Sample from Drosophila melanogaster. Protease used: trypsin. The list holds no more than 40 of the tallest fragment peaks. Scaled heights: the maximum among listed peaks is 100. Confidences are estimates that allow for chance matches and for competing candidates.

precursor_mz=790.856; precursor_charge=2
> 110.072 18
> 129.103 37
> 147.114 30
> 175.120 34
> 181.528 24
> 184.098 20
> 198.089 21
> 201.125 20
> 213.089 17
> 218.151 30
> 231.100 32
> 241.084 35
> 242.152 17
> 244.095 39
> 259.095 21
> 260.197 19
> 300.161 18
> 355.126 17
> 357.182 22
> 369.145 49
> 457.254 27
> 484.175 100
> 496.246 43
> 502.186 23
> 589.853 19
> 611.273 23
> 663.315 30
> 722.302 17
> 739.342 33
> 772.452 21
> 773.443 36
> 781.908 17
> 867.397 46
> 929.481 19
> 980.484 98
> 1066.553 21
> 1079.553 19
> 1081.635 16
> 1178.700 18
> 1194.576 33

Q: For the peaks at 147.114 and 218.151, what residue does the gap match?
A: Delta = 71.037; match: alanine (A) (residue mass 71.037).

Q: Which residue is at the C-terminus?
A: Lysine (K)

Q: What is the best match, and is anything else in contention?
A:
- EEQDVLQQDYDAK [confident]

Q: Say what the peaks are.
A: 147.114: y1; 218.151: y2; 496.246: y4; 611.273: y5; 739.342: y6; 867.397: y7; 980.484: y8; 1079.553: y9; 1194.576: y10; 259.095: b2; 502.186: b4; 129.103: y1-H2O; 201.125: y2-NH3; 722.302: y6-NH3; 241.084: b2-H2O; 369.145: b3-H2O; 484.175: b4-H2O; 231.100: a2; 242.152: internal-LQ; 244.095: internal-QD